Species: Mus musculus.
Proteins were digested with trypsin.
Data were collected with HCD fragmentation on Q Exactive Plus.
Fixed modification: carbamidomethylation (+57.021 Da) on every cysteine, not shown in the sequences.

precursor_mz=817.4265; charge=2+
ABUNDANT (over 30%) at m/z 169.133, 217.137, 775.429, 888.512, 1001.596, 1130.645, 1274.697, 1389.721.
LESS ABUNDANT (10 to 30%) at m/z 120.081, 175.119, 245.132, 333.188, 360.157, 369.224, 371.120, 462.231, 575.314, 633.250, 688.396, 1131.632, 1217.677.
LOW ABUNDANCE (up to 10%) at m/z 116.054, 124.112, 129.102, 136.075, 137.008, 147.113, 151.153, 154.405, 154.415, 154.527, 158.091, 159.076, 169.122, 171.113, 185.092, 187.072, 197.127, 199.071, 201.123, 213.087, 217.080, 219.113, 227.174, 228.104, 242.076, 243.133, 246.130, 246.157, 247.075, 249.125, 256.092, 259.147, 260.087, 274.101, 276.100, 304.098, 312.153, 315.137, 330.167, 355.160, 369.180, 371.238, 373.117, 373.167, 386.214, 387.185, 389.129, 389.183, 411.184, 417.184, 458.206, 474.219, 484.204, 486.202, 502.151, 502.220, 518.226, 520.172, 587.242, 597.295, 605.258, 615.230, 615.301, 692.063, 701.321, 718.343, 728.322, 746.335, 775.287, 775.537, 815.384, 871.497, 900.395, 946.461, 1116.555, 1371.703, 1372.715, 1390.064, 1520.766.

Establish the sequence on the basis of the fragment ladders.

A neutral mass of 1632.838 Da follows from the precursor at m/z 817.4265 with charge 2+.

From the C-terminus, the y series, with water plus one proton (19.018) as its origin:
y1 175.119: +156.101 = R
y2 246.157: +71.038 = A
y3 333.188: +87.031 = S
y4 462.231: +129.043 = E
y5 575.314: +113.083 = L/I
y6 688.396: +113.082 = L/I
y7 775.429: +87.033 = S
y8 888.512: +113.083 = L/I
y9 1001.596: +113.084 = L/I
y10 1130.645: +129.049 = E
y11 1217.677: +87.032 = S
y12 1274.697: +57.020 = G
y13 1389.721: +115.024 = D
y14 1520.766: +131.045 = M
Difference between MH+ and the last y ion: 113.08 = L/I

b ladder (N-terminus first), start = proton (1.007):
b2 245.132: +244.125 = possibly F + P, or L/I + M
b3 360.157: +115.025 = D
b4 417.184: +57.027 = G
b6 633.250: +216.066 = possibly D + T, or E + S
b7 746.335: +113.085 = L/I
b9 946.461: +200.126 = possibly L/I + S, or T + V

With a calculated mass of 1632.839 Da, LMDGSEILSLLESAR is the matched peptide. The mass differences alone cannot distinguish L from I.

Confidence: 99%
Ion assignments: y1-NH3+ = 158.091, internal SA = 159.076, y1+ = 175.119, internal SE-H2O = 199.071, internal LS = 201.123, internal SE = 217.080, a2+ = 217.137, internal IL = 227.174, internal DGS-H2O = 242.076, internal EI = 243.133, b2+ = 245.132, y2+ = 246.157, internal MD = 247.075, internal GSE-H2O = 256.092, internal DGS = 260.087, internal GSE = 274.101, internal MDG = 304.098, internal SEI-H2O = 312.153, internal SEI = 330.167, y3+ = 333.188, b3+ = 360.157, internal GSEI = 387.185, internal DGSE = 389.129, a4+ = 389.183, b4+ = 417.184, y4+ = 462.231, b5-H2O+ = 486.202, y5+ = 575.314, a6+ = 605.258, b6+ = 633.250, y6+ = 688.396, a7+ = 718.343, b7-H2O+ = 728.322, b7+ = 746.335, y7+ = 775.429, y8-NH3+ = 871.497, y8+ = 888.512, b9+ = 946.461, y9+ = 1001.596, y10+ = 1130.645, y11+ = 1217.677, y12+ = 1274.697, y13-H2O+ = 1371.703, y13-NH3+ = 1372.715, y13+ = 1389.721, y14+ = 1520.766